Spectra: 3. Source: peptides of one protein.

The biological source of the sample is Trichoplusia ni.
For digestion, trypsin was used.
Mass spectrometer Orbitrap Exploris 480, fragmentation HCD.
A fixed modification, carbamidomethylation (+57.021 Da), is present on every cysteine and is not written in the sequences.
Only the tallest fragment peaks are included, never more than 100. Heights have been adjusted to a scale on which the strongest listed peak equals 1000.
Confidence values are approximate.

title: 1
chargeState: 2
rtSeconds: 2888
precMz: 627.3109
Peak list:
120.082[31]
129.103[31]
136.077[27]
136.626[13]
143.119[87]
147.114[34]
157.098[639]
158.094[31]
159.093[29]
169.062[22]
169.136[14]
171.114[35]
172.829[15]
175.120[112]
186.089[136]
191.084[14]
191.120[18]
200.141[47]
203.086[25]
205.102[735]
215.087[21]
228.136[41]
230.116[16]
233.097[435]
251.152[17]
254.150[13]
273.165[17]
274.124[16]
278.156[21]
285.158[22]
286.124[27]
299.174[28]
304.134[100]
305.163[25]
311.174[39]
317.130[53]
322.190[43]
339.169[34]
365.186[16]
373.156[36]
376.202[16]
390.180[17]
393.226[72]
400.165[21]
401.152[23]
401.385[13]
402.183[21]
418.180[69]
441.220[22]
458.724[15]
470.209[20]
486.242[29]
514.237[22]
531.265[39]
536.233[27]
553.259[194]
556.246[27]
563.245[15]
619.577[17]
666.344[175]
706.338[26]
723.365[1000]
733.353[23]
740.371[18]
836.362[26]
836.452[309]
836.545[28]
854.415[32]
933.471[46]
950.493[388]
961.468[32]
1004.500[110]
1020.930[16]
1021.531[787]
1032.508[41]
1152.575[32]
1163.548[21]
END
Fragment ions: 723.365 y6; 1021.531 y9; 205.102 a2; 233.097 b2; 950.493 y8; 836.452 y7; 553.259 y4; 666.344 y5; 186.089 internal-AN; 175.120 y1; 1004.500 y9-NH3; 304.134 b3; 143.119 internal-LG-CO; 393.226 y3; 418.180 b4; 317.130 internal-MAN; 200.141 internal-NL-CO; 933.471 y8-NH3; 322.190 y2; 228.136 internal-NL; 531.265 b5; 171.114 internal-LG; 1152.575 y10; 120.082 Imm-F; 158.094 y1-NH3; 299.174 internal-ANL; 286.124 b3-H2O; 536.233 y4-NH3; 706.338 y6-NH3; 203.086 internal-MA; 305.163 y2-NH3; 401.152 b4-NH3; 285.158 internal-NLG; 514.237 b5-NH3; 400.165 b4-H2O; 402.183 internal-GLCA; 215.087 b2-H2O; 390.180 a4; 274.124 internal-LC; 376.202 y3-NH3
Call: TMANLGLCAFR
Confidence in the match: 99%
Competing matches: none

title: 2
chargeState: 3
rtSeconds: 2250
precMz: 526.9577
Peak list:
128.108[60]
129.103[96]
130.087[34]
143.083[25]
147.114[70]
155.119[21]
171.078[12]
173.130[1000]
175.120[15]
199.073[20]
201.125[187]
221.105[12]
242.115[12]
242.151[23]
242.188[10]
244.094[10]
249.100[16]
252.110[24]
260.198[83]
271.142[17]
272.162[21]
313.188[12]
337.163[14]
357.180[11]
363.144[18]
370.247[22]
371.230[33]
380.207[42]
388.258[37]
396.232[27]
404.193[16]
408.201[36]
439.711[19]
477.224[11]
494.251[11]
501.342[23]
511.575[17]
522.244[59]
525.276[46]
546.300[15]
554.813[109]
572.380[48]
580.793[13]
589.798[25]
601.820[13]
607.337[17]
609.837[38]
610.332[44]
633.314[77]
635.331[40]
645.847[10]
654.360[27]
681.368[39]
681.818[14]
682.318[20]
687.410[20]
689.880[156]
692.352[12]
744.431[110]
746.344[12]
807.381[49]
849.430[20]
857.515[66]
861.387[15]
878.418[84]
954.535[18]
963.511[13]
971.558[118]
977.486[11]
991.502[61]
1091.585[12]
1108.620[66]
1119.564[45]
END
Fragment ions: 173.130 a2; 201.125 b2; 689.880 y13++; 971.558 y9; 744.431 y7; 554.813 y10++; 129.103 y1-H2O; 260.198 y2; 147.114 y1; 857.515 y8; 1108.620 y10; 572.380 y5; 610.332 y11-NH3++; 681.368 y13-NH3++; 609.837 y11-H2O++; 388.258 y3; 408.201 internal-AAQH; 130.087 y1-NH3; 371.230 y3-NH3; 654.360 y12++; 143.083 internal-AA; 252.110 internal-HN; 501.342 y4; 242.151 internal-LQ; 370.247 y3-H2O; 272.162 b3; 687.410 y6; 954.535 y9-NH3; 271.142 internal-AAQ; 546.300 y10-NH3++; 337.163 internal-AQH; 313.188 internal-ALQ; 1091.585 y10-NH3; 357.180 internal-LGDA; 645.847 y12-NH3++; 242.188 y2-H2O; 244.094 internal-GDA
Call: TVAAQHNLGDALQLK
Confidence in the match: 99%
Competing matches: none

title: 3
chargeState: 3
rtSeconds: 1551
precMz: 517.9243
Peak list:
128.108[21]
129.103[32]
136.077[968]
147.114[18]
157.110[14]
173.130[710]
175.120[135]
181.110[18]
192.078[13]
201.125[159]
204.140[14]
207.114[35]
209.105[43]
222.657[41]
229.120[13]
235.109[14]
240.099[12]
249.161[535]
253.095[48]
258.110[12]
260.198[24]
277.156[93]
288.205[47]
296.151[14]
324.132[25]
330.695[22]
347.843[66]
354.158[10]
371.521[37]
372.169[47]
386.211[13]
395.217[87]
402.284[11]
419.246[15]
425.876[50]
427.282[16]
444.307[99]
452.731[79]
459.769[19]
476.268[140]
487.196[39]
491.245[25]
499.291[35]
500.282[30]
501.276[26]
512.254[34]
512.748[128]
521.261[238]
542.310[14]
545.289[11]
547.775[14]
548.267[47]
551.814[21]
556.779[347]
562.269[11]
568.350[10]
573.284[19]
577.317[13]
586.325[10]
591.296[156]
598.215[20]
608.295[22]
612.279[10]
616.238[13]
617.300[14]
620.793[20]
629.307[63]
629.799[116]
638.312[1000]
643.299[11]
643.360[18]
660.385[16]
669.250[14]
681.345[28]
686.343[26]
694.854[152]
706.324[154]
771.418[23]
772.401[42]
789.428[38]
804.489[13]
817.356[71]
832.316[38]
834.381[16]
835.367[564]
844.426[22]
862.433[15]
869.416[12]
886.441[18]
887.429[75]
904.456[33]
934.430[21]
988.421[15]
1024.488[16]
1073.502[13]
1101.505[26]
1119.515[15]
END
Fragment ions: 638.312 y10++; 136.077 Imm-Y; 249.161 a2; 556.779 y9++; 521.261 y8++; 694.854 y11++; 175.120 y1; 512.748 y8-NH3++; 629.799 y10-NH3++; 444.307 y3; 277.156 b2; 395.217 y6++; 452.731 y7++; 887.429 y7-NH3; 629.307 y10-H2O++; 425.876 y10+++; 253.095 internal-HD; 548.267 y9-NH3++; 288.205 y2; 372.169 internal-YAH; 209.105 internal-AH; 772.401 y6-NH3; 222.657 y3++; 487.196 internal-YAHD; 789.428 y6; 371.521 y9+++; 207.114 internal-YA-CO; 512.254 precursor-NH3+++; 904.456 y7; 686.343 y11-NH3++; 324.132 internal-AHD; 771.418 y6-H2O; 330.695 y5++; 181.110 internal-AH-CO; 886.441 y7-H2O; 643.360 y5-NH3; 427.282 y3-NH3; 660.385 y5; 1024.488 y8-NH3; 157.110 y1-H2O; 547.775 y9-H2O++; 542.310 y4-NH3; 235.109 internal-YA; 386.211 y6-H2O++
Call: YIYAHDETDRLR
Confidence in the match: 99%
Competing matches: none

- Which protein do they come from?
  Eukaryotic translation initiation factor 3 subunit C (LOC113503061, A0A7E5WK01).

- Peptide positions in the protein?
  TVAAQHNLGDALQLK (338-352), YIYAHDETDRLR (517-528), TMANLGLCAFR (575-585).

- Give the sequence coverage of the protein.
  A total of 38 of 884 residues (4%).